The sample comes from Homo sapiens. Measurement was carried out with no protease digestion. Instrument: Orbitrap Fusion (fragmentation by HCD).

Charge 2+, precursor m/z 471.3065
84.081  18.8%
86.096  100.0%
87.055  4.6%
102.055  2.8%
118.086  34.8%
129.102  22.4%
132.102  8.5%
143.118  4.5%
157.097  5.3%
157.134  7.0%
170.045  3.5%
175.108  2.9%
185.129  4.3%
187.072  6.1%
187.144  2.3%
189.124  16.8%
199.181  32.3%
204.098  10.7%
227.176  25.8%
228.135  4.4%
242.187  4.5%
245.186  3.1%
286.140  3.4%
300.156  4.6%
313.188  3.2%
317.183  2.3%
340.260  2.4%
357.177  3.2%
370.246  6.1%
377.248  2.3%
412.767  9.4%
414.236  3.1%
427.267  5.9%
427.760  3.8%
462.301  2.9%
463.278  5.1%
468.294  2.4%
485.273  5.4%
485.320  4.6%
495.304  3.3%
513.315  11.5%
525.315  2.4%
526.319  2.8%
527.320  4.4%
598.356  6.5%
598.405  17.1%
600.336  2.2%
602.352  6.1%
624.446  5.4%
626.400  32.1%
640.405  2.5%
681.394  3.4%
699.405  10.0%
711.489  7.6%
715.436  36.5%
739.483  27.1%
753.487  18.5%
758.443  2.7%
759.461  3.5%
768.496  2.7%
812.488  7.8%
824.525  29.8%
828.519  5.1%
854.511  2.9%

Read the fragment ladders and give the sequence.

With m/z 471.3065 and charge 2+, the precursor has a neutral mass of 940.598 Da.

y series, C-terminal residue first, counted from water plus a proton (19.018):
y1 118.086: +99.068 = V
y2 189.124: +71.038 = A
y 602.352: +413.228 = an open gap
y 715.436: +113.084 = L/I
y 828.519: +113.083 = L/I
Whole peptide (MH+) minus the last y ion: 113.09 = L/I

The b series goes from the N-terminus, and its starting value is a proton (1.007):
b2 227.176: +226.169 = perhaps L/I + L/I
b3 340.260: +113.084 = L/I
b 624.446: +284.186 = a gap, perhaps K + R
b 753.487: +129.041 = E
b 824.525: +71.038 = A
Last b ion to whole peptide (MH+, less water): 99.07 = V

Partial sequence: LLL(284.186 Da)EAV. Leu and Ile weigh the same, so both are written L.

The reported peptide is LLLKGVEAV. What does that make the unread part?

284.186 = KGV (calculated 284.185)
The peptide's calculated mass is 940.596 Da.

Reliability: high, 99%
Ion assignments:
m/z 118.09: y1
m/z 189.12: y2
m/z 602.35: y6
m/z 715.44: y7
m/z 828.52: y8
m/z 227.18: b2
m/z 340.26: b3
m/z 624.45: b6
m/z 753.49: b7
m/z 377.25: b7^2
m/z 824.53: b8
m/z 412.77: b8^2
m/z 300.16: y3-H2O
m/z 199.18: a2
m/z 462.30: prec-H2O^2
m/z 129.10: internal GV-CO
m/z 157.10: internal GV
m/z 242.19: internal LK
m/z 286.14: internal GVE
m/z 357.18: internal GVEA
m/z 414.24: internal KGVE
m/z 84.08: Imm-K-NH3
m/z 86.10: Imm-L/I
m/z 102.06: Imm-E